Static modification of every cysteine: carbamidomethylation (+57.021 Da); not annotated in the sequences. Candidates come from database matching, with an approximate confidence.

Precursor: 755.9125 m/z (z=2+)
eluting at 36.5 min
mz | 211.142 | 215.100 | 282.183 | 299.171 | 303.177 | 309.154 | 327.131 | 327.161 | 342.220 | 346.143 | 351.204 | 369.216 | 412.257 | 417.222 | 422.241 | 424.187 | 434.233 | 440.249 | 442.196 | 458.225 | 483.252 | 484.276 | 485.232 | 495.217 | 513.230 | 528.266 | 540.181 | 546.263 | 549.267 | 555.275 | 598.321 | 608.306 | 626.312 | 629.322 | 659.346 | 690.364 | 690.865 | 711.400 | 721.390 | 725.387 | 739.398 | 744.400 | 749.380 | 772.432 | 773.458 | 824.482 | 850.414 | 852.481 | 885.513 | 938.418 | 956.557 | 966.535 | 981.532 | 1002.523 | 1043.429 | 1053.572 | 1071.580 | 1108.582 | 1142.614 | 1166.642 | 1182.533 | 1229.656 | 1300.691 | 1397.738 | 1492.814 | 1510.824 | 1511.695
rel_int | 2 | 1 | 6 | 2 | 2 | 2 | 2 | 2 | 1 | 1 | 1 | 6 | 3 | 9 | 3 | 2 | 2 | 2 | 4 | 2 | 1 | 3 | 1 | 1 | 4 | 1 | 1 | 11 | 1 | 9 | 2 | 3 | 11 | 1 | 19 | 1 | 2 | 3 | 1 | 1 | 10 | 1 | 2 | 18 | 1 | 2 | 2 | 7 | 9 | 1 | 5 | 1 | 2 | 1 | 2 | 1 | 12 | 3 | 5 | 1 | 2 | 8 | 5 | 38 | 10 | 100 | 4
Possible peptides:
1. LPASADALILENQR - 99%
Explained intensity: 84%; Species: Caulobacter vibrioides
Fragment matches: b2 = 211.142, b3 = 282.183, y2 = 303.177, b4-H2O = 351.204, b4 = 369.216, a5 = 412.257, y3 = 417.222, b5-H2O = 422.241, b5 = 440.249, internal-PASAD = 442.196, internal-LENQ = 485.232, internal-PASADA = 513.230, y4 = 546.263, b6 = 555.275, a7 = 598.321, b7-H2O = 608.306, b7 = 626.312, y5 = 659.346, y13-H2O 2+ = 690.364, y13-NH3 2+ = 690.865, a8 = 711.400, b8-H2O = 721.390, b8 = 739.398, y6 = 772.432, a9 = 824.482, b9 = 852.481, y7 = 885.513, y8 = 956.557, y9-H2O = 1053.572, y9 = 1071.580, y10 = 1142.614, y11 = 1229.656, y12 = 1300.691, y13 = 1397.738, prec = 1510.824

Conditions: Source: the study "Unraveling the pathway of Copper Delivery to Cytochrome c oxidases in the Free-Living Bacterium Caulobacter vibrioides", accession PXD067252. In terms of species, the sample is from Caulobacter vibrioides NA1000. The sample: strain: NA1000; material: whole cells. Digestion of the proteins employed trypsin. MS instrument: timsTOF Pro.